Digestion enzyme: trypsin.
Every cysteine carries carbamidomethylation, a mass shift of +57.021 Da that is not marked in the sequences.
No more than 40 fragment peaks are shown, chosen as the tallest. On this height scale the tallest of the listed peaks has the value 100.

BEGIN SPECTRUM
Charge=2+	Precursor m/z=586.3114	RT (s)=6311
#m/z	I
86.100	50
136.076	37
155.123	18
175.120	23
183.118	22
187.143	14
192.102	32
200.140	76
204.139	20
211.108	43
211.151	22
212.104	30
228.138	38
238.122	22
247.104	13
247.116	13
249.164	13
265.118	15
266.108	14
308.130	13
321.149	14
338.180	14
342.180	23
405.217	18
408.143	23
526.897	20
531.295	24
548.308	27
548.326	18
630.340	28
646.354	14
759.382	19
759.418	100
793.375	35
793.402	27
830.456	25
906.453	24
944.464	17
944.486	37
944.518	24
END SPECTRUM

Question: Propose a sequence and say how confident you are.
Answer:
1. NLNAPNPLYR | 0.99

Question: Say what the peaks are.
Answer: y6 at 759.418, a2 at 200.140, b2-NH3 at 211.108, b2 at 228.138, y8 at 944.486, imm Y at 136.076, internal PN at 212.104, y7 at 830.456, y4-NH3 at 531.295, y1 at 175.120, b3 at 342.180, y4 at 548.326, y2 at 338.180

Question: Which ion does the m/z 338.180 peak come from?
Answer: You are looking at y2 at m/z 338.180, which corresponds to the last 2 residues (YR), charge 1+.